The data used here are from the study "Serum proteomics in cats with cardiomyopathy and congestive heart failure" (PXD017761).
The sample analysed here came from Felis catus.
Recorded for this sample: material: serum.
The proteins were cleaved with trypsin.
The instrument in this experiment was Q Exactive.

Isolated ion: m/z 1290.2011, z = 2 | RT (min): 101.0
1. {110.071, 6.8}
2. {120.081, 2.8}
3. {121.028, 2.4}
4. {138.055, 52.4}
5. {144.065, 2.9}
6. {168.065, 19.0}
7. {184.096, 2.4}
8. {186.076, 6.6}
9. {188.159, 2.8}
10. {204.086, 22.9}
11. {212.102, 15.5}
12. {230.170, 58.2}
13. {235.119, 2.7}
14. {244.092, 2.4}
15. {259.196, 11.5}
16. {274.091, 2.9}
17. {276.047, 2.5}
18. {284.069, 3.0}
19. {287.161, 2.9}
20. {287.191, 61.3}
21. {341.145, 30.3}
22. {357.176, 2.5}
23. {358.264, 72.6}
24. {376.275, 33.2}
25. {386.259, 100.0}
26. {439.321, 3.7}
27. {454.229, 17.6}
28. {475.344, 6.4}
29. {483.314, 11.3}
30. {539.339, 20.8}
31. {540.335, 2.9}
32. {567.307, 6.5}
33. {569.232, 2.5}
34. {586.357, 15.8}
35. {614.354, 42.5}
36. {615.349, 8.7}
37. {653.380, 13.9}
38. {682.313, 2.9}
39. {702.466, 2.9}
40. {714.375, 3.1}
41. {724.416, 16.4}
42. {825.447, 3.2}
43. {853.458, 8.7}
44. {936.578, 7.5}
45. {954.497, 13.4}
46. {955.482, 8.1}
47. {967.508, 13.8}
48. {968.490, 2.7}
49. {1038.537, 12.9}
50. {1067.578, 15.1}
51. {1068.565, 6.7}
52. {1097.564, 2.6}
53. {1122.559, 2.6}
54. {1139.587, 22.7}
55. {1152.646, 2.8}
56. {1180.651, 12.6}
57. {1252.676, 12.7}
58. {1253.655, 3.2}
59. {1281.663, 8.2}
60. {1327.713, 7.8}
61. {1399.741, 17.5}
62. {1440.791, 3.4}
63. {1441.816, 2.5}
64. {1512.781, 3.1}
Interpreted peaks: [(386.26, "b2"), (358.26, "a2"), (287.19, "b1"), (230.17, "whole tag"), (614.35, "b4"), (376.28, "y1"), (341.15, "internal PNE"), (1139.59, "y8"), (539.34, "y2"), (454.23, "internal PNEL"), (1399.74, "y10"), (724.42, "y4"), (586.36, "a4"), (212.10, "internal PN"), (1067.58, "b8"), (653.38, "y3"), (967.51, "y6"), (954.50, "b7"), (1038.54, "y7"), (1252.68, "y9"), (1180.65, "b9"), (259.20, "a1"), (483.31, "b3"), (853.46, "y5"), (1327.71, "b10"), (1440.79, "b11"), (825.45, "b6"), (120.08, "immonium F"), (1097.56, "y17^2"), (1122.56, "y8-NH3"), (357.18, "internal NEL"), (244.09, "internal NE")]
Possible identities:
#1 (+229.16)-GVPMPNELIFITANEANYK(+229.16)	0.99
PTMs: a TMT 6/10/11-plex tag on the N-terminus and a TMT 6/10/11-plex tag on K19; Backbone bonds with an ion: 17 of 18; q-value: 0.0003; Order taken from the database: P5-N6